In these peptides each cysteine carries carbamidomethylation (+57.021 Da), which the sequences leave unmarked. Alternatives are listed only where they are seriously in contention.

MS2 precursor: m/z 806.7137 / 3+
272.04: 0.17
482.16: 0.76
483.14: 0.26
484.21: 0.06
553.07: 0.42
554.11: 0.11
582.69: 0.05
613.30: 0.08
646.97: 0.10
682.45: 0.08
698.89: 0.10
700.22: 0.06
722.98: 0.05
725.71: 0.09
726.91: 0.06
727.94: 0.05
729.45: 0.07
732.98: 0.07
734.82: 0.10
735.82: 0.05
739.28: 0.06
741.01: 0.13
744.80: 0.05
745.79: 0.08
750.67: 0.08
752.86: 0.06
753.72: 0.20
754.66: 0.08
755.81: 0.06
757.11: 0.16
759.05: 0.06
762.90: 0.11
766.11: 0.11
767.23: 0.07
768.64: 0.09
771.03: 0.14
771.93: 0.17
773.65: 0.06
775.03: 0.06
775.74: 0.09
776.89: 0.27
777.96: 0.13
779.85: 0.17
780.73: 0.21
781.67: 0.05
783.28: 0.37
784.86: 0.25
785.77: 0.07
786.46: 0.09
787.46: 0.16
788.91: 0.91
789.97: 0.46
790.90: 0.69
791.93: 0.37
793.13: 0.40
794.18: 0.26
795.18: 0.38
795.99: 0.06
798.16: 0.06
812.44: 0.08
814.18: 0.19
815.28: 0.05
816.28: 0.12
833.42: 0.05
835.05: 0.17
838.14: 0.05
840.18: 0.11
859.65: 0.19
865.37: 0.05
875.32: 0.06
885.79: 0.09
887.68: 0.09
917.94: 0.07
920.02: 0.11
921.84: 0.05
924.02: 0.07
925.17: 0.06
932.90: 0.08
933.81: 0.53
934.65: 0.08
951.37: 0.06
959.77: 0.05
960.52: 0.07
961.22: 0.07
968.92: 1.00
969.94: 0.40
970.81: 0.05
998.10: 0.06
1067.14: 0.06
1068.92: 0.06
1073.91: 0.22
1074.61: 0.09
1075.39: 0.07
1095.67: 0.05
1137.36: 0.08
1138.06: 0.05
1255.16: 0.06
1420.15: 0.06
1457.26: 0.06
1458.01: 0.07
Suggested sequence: LM[Oxidation]ADAESGEFWGFFGGFAPLPR 0.98
Modifications: oxidation on M2 | Theoretical neutral mass: 2417.1151 Da | Explained intensity: 37% | Backbone bonds with an ion: 10 of 21 | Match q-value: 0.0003
Assigned peaks:
mz,ion
272.04,y2
482.16,y4
483.14,y4 iso1
553.07,y5
554.11,y5 iso1
646.97,b6
700.22,y6
739.28,y7-H2O
757.11,y7
790.90,b8
791.93,b8 iso1
814.18,y8 or y14++
859.65,b16++
920.02,b9
933.81,b17++
961.22,y9
968.92,b18++
1067.14,b10
1073.91,b20++
1457.26,b13

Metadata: Protease: trypsin. The peptide ions were fragmented by CID. Fragment masses are of low resolution, good to about 0.5 m/z.